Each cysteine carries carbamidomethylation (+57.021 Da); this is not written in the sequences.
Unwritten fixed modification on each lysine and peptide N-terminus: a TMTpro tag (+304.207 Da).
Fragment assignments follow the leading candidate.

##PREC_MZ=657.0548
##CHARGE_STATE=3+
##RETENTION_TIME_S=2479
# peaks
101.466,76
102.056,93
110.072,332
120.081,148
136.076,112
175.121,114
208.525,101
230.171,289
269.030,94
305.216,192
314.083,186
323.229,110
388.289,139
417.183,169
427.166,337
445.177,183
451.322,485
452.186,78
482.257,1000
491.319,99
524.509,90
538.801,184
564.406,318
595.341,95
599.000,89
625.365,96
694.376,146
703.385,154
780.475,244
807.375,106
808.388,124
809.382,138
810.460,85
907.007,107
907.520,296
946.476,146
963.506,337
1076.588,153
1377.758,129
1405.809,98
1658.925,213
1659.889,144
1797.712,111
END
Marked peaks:
- 451.322: y1
- 564.406: y2
- 780.475: y4
- 963.506: b5
- 482.257: b5++
- 1076.588: b6
- 538.801: b6++
- 595.341: b7++
- 703.385: b9++
- 946.476: b5-NH3
- 694.376: b9-H2O++
- 102.056: imm(E)
- 305.216: cleaved tag
What it could be:
1) RQQMDLISELK (99%)
Theoretical neutral mass: 1968.1323 Da
Explained intensity: 45%
Bonds covered: 5 of 10
Protein match: Formin-like protein 1 (Fmnl1, Q9JL26)
Protein positions: 1027-1037
Taxon: Mus musculus
Order not fixed by the main ion series: R1-D5, S8-E9

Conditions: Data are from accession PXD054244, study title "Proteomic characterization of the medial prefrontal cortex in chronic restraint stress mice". This sample is of Mus musculus origin. Enzyme used for proteolysis: trypsin. The mass spectrometer was Orbitrap Fusion Lumos.